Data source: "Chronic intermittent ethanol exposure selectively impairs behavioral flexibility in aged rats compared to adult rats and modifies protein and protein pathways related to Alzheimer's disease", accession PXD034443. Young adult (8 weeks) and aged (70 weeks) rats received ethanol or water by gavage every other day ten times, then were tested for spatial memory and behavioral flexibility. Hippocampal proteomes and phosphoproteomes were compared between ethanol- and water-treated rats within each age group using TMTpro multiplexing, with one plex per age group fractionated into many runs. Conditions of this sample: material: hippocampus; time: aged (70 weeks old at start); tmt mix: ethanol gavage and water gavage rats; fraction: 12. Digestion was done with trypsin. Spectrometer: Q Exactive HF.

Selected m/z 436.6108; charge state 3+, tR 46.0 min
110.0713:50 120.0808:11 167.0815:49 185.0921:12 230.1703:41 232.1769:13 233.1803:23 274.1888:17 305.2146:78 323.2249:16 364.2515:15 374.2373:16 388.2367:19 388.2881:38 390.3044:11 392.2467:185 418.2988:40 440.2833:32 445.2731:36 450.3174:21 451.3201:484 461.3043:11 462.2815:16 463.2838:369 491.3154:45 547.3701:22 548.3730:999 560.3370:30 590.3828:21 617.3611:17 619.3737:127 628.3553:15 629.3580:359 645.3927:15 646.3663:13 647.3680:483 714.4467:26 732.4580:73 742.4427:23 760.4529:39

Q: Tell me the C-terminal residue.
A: Lysine (K).

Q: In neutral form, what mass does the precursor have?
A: Neutral mass: 1306.811 Da; formula: (m/z − 1.00728) × 3.

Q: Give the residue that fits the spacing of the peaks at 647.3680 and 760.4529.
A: Gap 113.0849: leucine or isoleucine (L/I), residue mass 113.0841.

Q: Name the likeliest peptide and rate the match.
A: [+304.2071]-SAPSIPK[+304.2071], 99%

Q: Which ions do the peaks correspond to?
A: y2 = 548.3730, y1 = 451.3201, b4 = 647.3680, b2 = 463.2838, b4-H2O = 629.3580, b1 = 392.2467, a4 = 619.3737, tag ion = 305.2146, a5 = 732.4580, internal PS-H2O = 167.0815, b5 = 760.4529, b2-H2O = 445.2731, b3 = 560.3370, b5-H2O = 742.4427, a1 = 364.2515, internal PS = 185.0921

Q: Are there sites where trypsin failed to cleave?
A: No, none.

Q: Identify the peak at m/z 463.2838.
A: The peak at m/z 463.2838 comes from b2, that is, the first 2 residues (SA), charge 1+.

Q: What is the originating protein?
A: Malate dehydrogenase, cytoplasmic (Mdh1, O88989), residues 143 to 149.